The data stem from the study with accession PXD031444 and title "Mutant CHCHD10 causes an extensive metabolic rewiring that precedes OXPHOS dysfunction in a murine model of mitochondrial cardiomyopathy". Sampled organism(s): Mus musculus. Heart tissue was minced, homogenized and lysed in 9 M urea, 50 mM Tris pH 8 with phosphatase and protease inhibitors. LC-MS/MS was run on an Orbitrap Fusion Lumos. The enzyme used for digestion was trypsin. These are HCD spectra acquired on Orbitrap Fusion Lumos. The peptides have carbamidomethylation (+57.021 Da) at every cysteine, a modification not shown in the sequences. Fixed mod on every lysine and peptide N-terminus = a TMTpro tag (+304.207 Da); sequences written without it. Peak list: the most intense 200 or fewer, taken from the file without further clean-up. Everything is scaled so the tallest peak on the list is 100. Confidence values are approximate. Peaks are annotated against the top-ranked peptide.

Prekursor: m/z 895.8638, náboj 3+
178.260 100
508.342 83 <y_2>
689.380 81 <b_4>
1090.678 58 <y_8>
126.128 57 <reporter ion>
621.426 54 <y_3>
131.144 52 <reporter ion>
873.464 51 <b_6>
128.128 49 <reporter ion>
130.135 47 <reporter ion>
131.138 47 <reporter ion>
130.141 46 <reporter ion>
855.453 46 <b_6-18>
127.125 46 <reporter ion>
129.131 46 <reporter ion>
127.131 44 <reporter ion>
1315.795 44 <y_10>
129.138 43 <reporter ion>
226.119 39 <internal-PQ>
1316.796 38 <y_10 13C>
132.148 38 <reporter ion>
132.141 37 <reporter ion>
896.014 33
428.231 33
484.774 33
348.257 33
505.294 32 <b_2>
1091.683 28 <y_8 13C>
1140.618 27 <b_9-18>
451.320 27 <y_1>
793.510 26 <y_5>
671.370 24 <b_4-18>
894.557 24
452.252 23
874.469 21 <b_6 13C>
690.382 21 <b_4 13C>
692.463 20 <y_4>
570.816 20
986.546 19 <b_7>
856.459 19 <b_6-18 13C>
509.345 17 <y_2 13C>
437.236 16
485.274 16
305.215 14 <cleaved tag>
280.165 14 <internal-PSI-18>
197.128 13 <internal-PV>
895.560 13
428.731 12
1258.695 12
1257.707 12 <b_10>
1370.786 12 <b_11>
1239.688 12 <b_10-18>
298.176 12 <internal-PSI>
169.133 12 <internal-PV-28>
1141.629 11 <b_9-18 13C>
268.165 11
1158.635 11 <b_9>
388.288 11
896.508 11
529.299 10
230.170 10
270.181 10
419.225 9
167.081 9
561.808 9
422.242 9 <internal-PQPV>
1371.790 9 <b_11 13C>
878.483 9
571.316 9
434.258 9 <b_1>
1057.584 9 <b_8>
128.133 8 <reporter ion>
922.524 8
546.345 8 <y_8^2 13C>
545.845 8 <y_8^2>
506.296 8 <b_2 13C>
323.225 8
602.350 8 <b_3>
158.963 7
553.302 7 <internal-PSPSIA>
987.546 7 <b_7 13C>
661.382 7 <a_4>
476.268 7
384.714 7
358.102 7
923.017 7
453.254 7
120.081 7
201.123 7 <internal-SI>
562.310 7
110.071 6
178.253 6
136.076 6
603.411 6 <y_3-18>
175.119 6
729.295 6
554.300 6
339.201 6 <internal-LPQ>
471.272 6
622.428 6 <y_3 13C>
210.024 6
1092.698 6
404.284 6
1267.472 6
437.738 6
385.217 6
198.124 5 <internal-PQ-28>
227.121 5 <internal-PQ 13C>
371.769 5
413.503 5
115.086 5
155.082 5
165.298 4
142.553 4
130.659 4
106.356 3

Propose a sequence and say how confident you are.
EAPSPSIATVLPQPVTTALGK
Match confidence: firm, 99%

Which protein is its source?
Protein NEDD1 (Nedd1, P33215), residues 343 to 363.

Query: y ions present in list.
y1, y2, y3, y4, y5, y8 and y10.

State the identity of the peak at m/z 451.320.
Ion y_1 is the peak at m/z 451.320: the last residue (K), charge 1+.